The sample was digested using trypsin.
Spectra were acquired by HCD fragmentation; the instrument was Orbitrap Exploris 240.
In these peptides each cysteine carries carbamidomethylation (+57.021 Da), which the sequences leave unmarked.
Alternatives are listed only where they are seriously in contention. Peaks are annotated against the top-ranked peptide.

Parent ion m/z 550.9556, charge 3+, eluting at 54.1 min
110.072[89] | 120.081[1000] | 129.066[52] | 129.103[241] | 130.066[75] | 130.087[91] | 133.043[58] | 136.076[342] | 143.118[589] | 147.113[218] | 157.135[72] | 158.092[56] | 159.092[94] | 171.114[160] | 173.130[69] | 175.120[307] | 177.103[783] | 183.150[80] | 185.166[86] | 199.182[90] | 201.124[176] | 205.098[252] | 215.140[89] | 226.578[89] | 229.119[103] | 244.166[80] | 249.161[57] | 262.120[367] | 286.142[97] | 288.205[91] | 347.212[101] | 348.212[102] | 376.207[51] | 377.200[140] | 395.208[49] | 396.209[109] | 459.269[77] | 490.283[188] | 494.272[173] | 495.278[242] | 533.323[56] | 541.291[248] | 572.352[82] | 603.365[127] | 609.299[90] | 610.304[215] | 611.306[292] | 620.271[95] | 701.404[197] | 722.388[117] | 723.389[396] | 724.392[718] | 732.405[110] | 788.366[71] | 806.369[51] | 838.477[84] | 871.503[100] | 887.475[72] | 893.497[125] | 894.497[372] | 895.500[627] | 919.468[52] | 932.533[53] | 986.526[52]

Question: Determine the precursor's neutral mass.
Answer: The m/z less the proton mass (1.00728), all multiplied by 3, is 1649.845 Da.

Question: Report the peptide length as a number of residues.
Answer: Its length is 14 residues.

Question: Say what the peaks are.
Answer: imm. F 120.081; y1-NH3 158.092; y1 175.120; y3 377.200; y4 490.283; y5 603.365; b5 620.271; y6 732.405; b7-H2O 788.366; b7 806.369; b8 919.468; y8 932.533

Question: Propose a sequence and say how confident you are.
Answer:
* KFDNDVSLEIIAMR (prob. 0.99)

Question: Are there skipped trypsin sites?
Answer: The sequence shows 1: after K1.

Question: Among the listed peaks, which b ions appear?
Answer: b5, b7 and b8.